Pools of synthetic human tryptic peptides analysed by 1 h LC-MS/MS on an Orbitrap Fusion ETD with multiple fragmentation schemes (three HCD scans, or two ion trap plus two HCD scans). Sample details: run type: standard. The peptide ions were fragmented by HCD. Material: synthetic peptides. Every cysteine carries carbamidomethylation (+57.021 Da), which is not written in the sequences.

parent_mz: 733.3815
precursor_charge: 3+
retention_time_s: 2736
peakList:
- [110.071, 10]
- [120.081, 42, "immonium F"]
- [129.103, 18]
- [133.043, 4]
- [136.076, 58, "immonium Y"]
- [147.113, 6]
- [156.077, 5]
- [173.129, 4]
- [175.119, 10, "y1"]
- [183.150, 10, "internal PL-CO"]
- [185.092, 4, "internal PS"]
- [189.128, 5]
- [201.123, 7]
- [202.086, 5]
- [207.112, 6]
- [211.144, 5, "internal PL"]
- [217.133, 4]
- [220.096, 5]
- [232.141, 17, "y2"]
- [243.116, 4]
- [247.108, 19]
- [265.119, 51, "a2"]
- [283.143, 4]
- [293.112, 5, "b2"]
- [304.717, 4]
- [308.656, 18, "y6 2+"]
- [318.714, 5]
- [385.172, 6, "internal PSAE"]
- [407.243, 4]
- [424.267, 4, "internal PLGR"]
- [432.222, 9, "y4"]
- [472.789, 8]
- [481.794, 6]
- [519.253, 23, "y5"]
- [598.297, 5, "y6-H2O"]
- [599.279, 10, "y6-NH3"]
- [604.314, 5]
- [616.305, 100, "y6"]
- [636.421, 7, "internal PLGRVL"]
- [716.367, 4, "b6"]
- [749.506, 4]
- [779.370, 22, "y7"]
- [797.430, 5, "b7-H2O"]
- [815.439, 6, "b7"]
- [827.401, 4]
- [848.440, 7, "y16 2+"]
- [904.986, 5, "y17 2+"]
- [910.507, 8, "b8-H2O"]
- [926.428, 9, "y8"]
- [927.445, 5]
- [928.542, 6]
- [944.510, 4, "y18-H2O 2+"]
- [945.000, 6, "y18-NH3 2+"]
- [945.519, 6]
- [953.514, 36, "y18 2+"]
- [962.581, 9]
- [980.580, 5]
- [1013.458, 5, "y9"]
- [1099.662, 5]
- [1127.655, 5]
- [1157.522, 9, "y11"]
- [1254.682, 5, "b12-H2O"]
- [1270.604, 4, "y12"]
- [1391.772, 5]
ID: EYPLGRVLIGSSFYPSAEGR (0.99)
Chemical formula: C100H152N26O30
Calculated monoisotopic mass: 2197.1168 Da
Precursor mass error: +2.7 ppm
Matched intensity: 73%
Cleavages seen: 15 of 19
Observed mass: 2197.123 Da
Stretches of unproven order: E1-Y2, G5-R6, G10-S11, A17-E18